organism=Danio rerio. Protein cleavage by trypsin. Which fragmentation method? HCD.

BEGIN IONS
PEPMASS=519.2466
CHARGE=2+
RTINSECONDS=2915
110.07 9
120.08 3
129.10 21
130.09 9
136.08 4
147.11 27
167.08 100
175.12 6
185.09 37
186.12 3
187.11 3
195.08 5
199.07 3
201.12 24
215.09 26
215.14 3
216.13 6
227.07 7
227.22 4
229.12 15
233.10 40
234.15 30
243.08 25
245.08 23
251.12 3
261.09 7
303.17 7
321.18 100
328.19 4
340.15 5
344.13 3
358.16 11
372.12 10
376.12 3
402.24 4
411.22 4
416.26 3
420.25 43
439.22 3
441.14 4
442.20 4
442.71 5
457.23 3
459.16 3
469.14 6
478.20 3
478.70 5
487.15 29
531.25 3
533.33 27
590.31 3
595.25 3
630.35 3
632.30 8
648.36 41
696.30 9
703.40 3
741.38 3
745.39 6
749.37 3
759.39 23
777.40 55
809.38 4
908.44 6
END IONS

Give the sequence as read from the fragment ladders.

For the precursor at m/z 519.2466 in charge state 2+, the neutral mass is 1036.479 Da.

y series from the C-terminal end, starting value H2O + H+ (19.018):
y1 147.11: +128.09 = K
y2 234.15: +87.04 = S
y3 321.18: +87.03 = S
y4 420.25: +99.07 = V
y5 533.33: +113.08 = L/I
y6 648.36: +115.03 = D
y7 777.40: +129.04 = E
y8 908.44: +131.04 = M
Whole peptide (MH+) minus the last y ion: 129.05 = E

It matches EMEDLVSSK, which is 1036.475 Da by calculation. The mass differences alone cannot distinguish L from I.

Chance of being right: 99%
Annotated peaks:
147.11 y1
234.15 y2
321.18 y3
420.25 y4
533.33 y5
648.36 y6
777.40 y7
908.44 y8
261.09 b2
129.10 y1-H2O
130.09 y1-NH3
216.13 y2-H2O
303.17 y3-H2O
402.24 y4-H2O
630.35 y6-H2O
759.39 y7-H2O
243.08 b2-H2O
372.12 b3-H2O
487.15 b4-H2O
233.10 a2
187.11 internal VS
201.12 internal DL-CO
227.07 internal ED-H2O
229.12 internal DL
245.08 internal ED
328.19 internal DLV
340.15 internal EDL-H2O
358.16 internal EDL
376.12 internal MED
457.23 internal EDLV